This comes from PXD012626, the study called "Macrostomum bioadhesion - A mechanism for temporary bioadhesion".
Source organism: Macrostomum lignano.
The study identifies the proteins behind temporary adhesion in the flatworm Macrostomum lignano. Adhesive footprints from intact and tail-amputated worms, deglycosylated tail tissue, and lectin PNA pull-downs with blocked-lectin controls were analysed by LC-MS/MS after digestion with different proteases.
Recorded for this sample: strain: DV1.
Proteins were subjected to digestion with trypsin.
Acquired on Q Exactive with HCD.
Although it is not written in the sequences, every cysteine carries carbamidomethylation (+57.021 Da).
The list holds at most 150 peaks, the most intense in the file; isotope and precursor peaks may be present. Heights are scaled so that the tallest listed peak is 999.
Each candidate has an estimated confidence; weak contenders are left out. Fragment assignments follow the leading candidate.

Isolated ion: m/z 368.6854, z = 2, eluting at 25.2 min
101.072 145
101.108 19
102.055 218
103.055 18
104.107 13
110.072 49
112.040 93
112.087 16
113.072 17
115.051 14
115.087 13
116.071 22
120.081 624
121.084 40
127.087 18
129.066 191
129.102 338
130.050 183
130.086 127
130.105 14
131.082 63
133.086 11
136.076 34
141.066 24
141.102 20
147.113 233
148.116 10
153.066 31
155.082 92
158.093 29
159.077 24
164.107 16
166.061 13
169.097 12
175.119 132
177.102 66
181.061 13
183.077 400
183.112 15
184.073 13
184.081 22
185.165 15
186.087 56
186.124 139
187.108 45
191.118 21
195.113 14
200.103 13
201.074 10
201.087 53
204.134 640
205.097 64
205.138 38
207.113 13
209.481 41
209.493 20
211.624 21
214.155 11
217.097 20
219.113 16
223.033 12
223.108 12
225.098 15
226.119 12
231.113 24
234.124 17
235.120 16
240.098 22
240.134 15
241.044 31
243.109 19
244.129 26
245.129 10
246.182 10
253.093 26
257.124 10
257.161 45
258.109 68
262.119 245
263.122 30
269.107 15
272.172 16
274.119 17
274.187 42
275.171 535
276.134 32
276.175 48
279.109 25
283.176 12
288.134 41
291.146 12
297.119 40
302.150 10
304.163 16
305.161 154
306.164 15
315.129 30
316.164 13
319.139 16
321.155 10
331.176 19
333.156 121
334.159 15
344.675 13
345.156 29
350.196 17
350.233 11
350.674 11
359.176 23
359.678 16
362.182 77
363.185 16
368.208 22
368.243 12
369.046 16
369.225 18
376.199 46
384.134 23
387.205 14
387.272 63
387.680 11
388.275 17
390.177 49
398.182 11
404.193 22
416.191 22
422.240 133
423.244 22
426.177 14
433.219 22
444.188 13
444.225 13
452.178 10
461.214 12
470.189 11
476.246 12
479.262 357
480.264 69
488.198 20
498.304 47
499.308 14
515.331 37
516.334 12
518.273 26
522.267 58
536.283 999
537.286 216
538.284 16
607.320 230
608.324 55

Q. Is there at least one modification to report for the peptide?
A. Yes. Modification(s): acetylation on the N-terminus.

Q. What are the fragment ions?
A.
m/z 147.113: y1
m/z 204.134: y2
m/z 275.171: y3
m/z 422.240: y4
m/z 211.624: y4^2
m/z 479.262: y5
m/z 240.134: y5^2
m/z 536.283: y6
m/z 607.320: y7
m/z 304.163: y7^2
m/z 130.050: b1
m/z 201.087: b2
m/z 258.109: b3
m/z 315.129: b4
m/z 129.102: y1-H2O
m/z 130.086: y1-NH3
m/z 186.124: y2-H2O
m/z 187.108: y2-NH3
m/z 257.161: y3-H2O
m/z 183.077: b2-H2O
m/z 240.098: b3-H2O
m/z 297.119: b4-H2O
m/z 444.188: b5-H2O
m/z 102.055: a1
m/z 101.072: AG-CO internal
m/z 115.051: GG internal
m/z 129.066: AG internal
m/z 177.102: GF-CO internal
m/z 186.087: AGG internal
m/z 191.118: FA-CO internal
m/z 205.097: GF internal
m/z 219.113: FA internal
m/z 262.119: GGF internal
m/z 276.134: GFA internal
m/z 333.156: AGGF internal
m/z 101.108: Imm-K
m/z 120.081: Imm-F
m/z 121.084: Imm-F 13C
m/z 130.105: y1-H2O 13C
m/z 148.116: y1 13C
m/z 184.081: b2-H2O 13C
m/z 205.138: y2 13C
m/z 263.122: GGF internal 13C
m/z 276.175: y3 13C
m/z 334.159: AGGF internal 13C
m/z 423.244: y4 13C
m/z 480.264: y5 13C
m/z 537.286: y6 13C
m/z 538.284: y6 13C2
m/z 608.324: y7 13C

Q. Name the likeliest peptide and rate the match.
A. [Acetyl]-SAGGFAGK [secure]

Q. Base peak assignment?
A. m/z: 536.283 | Ion: y6 | Description: the last 6 residues (GGFAGK), charge 1+